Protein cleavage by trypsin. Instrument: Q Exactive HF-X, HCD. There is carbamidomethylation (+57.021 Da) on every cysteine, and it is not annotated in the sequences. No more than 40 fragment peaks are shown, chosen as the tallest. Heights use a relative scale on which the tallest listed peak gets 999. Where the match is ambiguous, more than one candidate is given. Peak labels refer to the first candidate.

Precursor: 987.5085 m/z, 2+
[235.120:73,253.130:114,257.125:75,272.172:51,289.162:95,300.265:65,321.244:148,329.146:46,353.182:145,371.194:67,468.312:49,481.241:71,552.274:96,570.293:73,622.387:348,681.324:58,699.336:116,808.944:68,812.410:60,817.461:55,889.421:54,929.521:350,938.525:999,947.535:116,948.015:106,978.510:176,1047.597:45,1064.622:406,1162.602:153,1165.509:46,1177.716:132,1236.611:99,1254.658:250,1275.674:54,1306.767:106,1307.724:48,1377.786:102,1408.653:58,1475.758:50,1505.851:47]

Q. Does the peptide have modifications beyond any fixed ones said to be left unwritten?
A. Yes. To be listed: a heavy SILAC label on R10, phosphorylation on S11 and a SILAC label on K17.

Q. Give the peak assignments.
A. 321.244 = y3 | 468.312 = y4 | 622.387 = y6 | 1162.602 = y10 | 1275.674 = y11 | 1475.758 = y13 | 371.194 = b3 | 570.293 = b5 | 699.336 = b6 | 812.410 = b7 | 1064.622 = y10-H3PO4 | 1177.716 = y11-H3PO4 | 1306.767 = y12-H3PO4 | 1377.786 = y13-H3PO4 | 1505.851 = y14-H3PO4 | 817.461 = y15-H3PO4(2+) | 353.182 = b3-H2O | 481.241 = b4-H2O | 552.274 = b5-H2O | 681.324 = b6-H2O | 1254.658 = b11-H3PO4 | 938.525 = prec-H3PO4(2+) | 978.510 = prec-H2O(2+) | 257.125 = internal-QQ | 329.146 = internal-QAE

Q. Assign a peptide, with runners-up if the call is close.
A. ELQQAELPNR(+6)S(ph)PGFGIK(+4)
Match confidence: 99%
Close rivals: none